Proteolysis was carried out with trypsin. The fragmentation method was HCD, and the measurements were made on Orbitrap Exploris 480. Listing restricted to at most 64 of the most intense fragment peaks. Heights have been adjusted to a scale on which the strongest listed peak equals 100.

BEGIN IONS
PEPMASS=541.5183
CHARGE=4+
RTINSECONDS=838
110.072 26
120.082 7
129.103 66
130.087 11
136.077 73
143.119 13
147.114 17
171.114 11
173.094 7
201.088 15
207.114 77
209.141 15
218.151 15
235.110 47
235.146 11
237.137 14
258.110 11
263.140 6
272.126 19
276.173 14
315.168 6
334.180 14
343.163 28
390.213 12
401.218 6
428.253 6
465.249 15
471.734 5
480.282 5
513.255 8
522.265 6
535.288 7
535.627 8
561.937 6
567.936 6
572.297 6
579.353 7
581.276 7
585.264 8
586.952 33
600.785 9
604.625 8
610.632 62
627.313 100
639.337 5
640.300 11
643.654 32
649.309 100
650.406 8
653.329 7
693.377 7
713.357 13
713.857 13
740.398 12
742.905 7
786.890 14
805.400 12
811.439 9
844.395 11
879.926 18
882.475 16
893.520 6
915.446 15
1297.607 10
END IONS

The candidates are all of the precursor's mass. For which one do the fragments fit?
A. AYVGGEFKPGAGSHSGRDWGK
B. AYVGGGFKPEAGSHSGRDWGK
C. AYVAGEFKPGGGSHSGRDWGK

AYVAGEFKPGGGSHSGRDWGK, choice C. Matched b and y ions stand at 9 for A, 9 for B and 16 for C.

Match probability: 99%
Assignments:
  649.309 y13++
  207.114 a2
  136.077 immonium Y
  129.103 y1-H2O
  610.632 y18+++
  235.110 b2
  586.952 y17+++
  643.654 y19+++
  110.072 immonium H
  879.926 y17++
  147.114 y1
  915.446 y18++
  334.180 b3
  786.890 y15++
  276.173 internal-FK
  143.119 internal-VA-CO
  713.857 y14++ 13C
  713.357 y14++
  390.213 y3
  805.400 y7
  258.110 internal-AGE
  171.114 internal-VA
  130.087 y1-NH3
  640.300 y13-H2O++
  235.146 internal-YV-CO
  1297.607 y13
  600.785 y12++
  120.082 immonium F
  263.140 internal-YV
  471.734 y8++
Probable second peptide in the scan: AEAAIPEPER/2 at m/z 541.78, with b2 201.088, b3 272.126, b4 343.163, y3 401.218, y5 627.313, y6 740.398, y7 811.439, y8 882.475